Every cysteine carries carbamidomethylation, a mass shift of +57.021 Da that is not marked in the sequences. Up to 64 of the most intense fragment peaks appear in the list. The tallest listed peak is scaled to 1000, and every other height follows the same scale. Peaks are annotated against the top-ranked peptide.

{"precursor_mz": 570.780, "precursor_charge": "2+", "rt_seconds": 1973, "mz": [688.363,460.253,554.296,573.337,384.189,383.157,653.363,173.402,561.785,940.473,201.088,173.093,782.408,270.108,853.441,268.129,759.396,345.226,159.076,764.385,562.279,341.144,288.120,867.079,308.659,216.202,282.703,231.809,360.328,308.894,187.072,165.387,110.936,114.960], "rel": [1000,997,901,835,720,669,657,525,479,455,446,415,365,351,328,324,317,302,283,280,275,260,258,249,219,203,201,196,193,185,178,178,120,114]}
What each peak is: 384.189 y3, 554.296 y5, 653.363 y6, 782.408 y7, 853.441 y8, 940.473 y9, 201.088 b2, 288.120 b3, 270.108 b3-H2O, 341.144 b4-H2O, 173.093 a2, 159.076 AS internal
Call: EASAEVGLHDL
Confidence in the match: 99%
Mods: none
Matched intensity: 40%
Bond coverage: 6 of 10
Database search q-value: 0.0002
Neutral mass: 1139.545 Da
Residues whose order the peaks leave open: E1-A2, G7-L8, H9-L11

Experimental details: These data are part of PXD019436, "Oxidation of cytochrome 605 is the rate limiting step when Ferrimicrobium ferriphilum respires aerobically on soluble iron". Material from Ferrimicrobium acidiphilum DSM 19497 was analysed. Cleavage enzyme: trypsin. Acquisition details: instrument Orbitrap Fusion, fragmentation HCD.